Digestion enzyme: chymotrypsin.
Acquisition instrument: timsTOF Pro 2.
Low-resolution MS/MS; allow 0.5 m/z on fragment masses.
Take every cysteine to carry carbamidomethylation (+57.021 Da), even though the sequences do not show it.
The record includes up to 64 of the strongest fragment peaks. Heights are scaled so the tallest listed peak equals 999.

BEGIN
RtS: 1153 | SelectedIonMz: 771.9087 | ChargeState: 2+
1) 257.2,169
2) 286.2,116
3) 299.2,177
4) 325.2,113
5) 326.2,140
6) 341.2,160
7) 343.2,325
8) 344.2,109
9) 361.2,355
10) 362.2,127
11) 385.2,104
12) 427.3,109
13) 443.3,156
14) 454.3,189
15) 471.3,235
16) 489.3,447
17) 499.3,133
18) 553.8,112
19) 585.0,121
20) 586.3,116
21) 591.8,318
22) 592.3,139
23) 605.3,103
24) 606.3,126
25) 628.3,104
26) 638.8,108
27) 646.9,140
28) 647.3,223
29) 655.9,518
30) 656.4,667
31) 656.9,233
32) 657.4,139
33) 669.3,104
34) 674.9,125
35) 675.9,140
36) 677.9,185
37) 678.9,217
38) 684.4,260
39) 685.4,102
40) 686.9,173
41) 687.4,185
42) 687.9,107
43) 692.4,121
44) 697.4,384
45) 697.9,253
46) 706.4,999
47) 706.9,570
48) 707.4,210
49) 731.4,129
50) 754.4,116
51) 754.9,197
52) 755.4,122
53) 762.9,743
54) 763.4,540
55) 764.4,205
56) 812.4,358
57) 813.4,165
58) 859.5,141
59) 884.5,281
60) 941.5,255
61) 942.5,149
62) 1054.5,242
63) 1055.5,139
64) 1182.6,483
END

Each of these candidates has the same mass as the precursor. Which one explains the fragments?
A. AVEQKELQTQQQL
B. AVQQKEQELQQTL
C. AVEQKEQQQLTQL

The answer is B.

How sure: confident
Labelled peaks:
706.4: b12 2+
762.9: precursor-H2O 2+
655.9: b11 2+
1182.6: b10
489.3: y4
812.4: b7
361.2: y3
591.8: b10 2+
684.4: b6
941.5: b8
1054.5: b9
471.3: y4-H2O or b8 2+
299.2: b3
686.9: y11 2+
813.4: b7 13C
942.5: b8 13C
859.5: y7
1055.5: b9 13C
731.4: y6
362.2: y3 13C
427.3: b4
685.4: b6 13C